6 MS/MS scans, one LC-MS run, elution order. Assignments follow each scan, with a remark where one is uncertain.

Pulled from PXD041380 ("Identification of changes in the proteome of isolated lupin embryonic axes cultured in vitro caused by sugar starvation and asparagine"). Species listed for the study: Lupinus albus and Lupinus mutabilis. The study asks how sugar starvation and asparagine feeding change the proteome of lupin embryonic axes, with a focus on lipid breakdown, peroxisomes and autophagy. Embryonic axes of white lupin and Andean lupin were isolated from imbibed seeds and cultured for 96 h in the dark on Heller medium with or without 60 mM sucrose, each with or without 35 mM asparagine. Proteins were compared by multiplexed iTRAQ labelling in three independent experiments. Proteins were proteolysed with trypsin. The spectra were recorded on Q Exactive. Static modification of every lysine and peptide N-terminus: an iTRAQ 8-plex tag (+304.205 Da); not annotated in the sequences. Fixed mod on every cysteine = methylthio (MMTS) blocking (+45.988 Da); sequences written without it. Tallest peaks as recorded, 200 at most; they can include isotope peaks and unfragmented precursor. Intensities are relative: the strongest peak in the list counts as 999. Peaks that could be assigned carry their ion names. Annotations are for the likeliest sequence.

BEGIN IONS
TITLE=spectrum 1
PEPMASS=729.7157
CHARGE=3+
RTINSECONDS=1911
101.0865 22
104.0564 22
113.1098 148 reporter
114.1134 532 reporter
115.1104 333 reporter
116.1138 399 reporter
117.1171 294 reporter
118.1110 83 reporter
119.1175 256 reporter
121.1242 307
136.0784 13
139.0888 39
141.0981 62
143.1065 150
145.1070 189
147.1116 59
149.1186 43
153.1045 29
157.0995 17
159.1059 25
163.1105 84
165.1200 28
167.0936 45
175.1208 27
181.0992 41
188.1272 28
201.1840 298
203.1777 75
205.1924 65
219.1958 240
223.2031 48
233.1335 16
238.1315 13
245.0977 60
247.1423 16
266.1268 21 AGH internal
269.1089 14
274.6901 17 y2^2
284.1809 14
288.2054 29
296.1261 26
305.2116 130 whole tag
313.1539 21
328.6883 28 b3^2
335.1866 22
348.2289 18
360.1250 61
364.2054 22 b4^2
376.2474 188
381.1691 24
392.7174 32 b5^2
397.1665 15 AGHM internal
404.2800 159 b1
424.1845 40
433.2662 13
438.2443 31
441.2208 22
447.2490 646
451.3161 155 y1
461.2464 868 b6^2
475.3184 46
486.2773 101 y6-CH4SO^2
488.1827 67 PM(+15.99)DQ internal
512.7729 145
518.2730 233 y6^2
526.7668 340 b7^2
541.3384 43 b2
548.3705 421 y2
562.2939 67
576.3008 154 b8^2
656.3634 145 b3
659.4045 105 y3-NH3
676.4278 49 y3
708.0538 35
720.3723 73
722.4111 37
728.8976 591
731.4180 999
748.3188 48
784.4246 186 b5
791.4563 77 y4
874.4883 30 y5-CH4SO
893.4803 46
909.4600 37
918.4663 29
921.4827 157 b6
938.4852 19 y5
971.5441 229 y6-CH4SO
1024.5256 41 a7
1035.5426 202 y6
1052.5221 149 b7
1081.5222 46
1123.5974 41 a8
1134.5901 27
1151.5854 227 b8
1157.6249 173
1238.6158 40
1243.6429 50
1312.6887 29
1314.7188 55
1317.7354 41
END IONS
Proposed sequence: VHDAGHMVPM(+15.99)DQPK picked at isotope +1
Conf.: very high

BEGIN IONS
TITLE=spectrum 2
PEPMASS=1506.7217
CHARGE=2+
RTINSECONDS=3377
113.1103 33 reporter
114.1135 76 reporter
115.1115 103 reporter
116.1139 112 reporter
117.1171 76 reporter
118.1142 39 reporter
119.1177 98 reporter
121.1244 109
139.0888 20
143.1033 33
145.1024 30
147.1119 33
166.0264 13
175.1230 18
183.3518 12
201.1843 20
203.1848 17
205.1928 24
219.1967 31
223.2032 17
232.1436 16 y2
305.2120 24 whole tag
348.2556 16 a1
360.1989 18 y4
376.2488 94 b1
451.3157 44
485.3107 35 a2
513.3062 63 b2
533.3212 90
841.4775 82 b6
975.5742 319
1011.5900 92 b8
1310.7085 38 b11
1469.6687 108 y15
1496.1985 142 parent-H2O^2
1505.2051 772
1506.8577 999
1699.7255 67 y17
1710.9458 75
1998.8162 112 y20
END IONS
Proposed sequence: AHGTAVGLPSDDDMGNSEVGHNALGAGR picked at isotope +3
Conf.: high

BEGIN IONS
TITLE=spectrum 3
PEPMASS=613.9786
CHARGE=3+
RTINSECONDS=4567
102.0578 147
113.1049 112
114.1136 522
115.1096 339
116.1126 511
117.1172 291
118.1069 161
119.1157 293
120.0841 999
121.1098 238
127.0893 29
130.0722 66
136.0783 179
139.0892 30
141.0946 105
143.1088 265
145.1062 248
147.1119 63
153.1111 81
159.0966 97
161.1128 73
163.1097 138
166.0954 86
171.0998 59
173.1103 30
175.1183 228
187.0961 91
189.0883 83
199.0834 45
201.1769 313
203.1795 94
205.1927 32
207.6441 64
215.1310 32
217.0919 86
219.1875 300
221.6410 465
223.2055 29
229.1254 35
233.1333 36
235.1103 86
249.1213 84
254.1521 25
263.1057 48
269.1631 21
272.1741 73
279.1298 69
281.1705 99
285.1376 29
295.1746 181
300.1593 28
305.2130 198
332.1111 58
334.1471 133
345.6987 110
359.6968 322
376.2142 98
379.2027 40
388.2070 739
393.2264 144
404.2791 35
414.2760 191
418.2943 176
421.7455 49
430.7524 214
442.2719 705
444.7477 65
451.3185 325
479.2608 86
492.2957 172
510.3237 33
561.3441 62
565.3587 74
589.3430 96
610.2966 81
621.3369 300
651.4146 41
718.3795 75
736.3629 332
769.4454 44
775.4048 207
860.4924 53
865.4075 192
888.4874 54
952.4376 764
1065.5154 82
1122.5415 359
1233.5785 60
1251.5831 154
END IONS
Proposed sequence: unknown

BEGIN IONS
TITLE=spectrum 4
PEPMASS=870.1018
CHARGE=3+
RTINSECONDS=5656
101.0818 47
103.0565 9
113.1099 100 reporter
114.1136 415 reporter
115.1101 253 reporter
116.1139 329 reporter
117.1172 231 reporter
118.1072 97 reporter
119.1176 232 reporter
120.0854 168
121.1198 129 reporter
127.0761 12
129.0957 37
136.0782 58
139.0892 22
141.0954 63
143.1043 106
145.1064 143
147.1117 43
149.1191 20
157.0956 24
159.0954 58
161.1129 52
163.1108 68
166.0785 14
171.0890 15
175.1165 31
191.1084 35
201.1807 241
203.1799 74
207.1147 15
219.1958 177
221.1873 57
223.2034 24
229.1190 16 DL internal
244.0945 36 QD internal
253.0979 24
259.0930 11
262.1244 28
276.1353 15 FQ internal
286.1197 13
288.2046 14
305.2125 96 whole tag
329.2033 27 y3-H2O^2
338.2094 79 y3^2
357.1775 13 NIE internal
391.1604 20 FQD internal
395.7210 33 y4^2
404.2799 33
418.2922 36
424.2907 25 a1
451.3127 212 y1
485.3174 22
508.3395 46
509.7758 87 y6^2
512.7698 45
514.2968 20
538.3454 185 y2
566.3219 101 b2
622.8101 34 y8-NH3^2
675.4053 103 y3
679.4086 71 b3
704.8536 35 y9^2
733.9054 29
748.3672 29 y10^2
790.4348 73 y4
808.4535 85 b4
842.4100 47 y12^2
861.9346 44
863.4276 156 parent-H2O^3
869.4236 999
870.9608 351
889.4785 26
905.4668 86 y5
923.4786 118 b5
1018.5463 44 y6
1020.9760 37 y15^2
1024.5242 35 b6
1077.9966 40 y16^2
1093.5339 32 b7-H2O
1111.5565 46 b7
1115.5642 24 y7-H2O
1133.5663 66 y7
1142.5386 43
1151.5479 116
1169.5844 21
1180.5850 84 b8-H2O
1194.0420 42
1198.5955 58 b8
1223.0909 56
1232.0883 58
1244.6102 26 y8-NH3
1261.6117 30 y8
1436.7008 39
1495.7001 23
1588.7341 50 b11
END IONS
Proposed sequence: FNIEDTSSFQDLDDHSK picked at isotope +2
Conf.: moderate
Not ruled out: FNLEDTSSFQDLDDHSK picked at isotope +2 (very low)
I/L variants: identical fragment masses.

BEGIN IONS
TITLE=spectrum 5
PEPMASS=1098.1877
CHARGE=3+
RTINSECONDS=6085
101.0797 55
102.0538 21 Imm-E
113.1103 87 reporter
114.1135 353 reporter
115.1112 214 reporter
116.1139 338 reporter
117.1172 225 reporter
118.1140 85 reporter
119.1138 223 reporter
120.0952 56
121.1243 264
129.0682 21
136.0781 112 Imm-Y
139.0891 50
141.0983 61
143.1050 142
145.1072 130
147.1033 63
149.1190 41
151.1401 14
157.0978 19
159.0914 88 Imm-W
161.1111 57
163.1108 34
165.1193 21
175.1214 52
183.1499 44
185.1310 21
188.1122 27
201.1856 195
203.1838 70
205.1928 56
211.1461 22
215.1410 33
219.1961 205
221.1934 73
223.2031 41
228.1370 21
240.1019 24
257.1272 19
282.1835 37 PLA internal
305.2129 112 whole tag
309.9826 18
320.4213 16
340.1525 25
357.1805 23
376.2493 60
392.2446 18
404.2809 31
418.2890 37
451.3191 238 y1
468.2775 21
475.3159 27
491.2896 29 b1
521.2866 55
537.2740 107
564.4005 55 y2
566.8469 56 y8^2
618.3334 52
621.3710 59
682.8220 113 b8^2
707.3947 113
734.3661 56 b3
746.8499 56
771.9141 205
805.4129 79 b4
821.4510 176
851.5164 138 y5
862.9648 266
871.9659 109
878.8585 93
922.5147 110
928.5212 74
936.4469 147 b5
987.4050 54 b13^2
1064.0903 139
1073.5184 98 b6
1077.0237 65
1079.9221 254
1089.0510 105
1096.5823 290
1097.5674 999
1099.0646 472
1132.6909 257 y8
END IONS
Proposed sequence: WNEAMHYQECDSEGEPLAGTELK picked at isotope +1
Conf.: very high

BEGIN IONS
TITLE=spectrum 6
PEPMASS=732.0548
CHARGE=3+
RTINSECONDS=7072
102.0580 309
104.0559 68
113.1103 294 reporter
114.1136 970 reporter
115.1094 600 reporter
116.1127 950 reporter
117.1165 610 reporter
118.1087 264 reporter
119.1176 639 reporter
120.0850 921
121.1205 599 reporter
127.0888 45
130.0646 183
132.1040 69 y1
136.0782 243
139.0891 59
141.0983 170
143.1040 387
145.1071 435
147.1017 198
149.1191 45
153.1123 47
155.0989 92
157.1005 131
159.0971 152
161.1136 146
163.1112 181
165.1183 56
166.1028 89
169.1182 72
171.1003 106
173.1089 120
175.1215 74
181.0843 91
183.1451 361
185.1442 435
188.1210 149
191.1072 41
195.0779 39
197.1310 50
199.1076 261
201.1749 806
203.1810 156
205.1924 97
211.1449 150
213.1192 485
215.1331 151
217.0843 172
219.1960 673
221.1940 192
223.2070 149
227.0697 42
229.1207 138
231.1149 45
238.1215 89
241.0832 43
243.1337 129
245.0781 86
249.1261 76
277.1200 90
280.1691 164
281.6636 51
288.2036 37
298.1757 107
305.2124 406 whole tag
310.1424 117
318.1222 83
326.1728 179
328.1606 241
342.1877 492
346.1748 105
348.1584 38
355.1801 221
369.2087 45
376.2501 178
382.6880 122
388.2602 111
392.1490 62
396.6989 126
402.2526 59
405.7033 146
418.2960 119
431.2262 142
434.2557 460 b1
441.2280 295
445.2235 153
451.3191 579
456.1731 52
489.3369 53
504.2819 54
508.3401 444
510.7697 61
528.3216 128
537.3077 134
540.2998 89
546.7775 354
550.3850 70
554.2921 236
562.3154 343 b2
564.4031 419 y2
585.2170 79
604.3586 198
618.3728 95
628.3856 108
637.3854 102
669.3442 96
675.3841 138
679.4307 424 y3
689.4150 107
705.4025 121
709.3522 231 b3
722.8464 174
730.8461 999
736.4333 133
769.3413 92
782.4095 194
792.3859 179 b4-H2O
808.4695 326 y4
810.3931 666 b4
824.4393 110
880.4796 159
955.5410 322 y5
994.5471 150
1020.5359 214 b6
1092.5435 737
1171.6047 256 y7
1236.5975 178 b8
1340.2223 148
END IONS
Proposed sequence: EQM(+15.99)TPLSEFEDKL picked at isotope +3
Conf.: very high